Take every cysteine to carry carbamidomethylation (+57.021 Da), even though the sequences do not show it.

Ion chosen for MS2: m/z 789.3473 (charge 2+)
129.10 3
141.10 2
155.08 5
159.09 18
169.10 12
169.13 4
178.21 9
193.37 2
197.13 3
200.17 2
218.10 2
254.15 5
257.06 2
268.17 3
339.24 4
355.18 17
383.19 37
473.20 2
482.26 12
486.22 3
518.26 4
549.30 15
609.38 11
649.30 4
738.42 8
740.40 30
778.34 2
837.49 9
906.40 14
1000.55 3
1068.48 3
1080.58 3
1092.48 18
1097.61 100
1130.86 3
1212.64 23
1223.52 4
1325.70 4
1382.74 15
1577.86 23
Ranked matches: {"PAWMWGAEMGANEK": "99%"}
Modifications: none | Molecular formula: C70H100N18O20S2 | Calculated monoisotopic mass: 1576.6803 Da | Protein: Secernin-3 (LOC113495543, A0A7E5VP53) | Location: 74-87 | Species: Trichoplusia ni | Observed mass: 1576.680 Da | Residues the ladder does not order: P1-A2, G6-A7, G10-K14
Marked peaks: 129.10 = y1-H2O, 141.10 = a2, 159.09 = imm(W), 169.10 = b2, 355.18 = b3, 486.22 = b4, 518.26 = y5, 649.30 = y6, 778.34 = y7, 906.40 = y9, 1092.48 = y10, 1223.52 = y11

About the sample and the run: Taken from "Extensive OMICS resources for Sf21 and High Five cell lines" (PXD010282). Species listed for the study: Spodoptera frugiperda and Trichoplusia ni. The protein sample was treated with trypsin for digestion. Charge deconvolution was applied to those fragments whose charge was readable.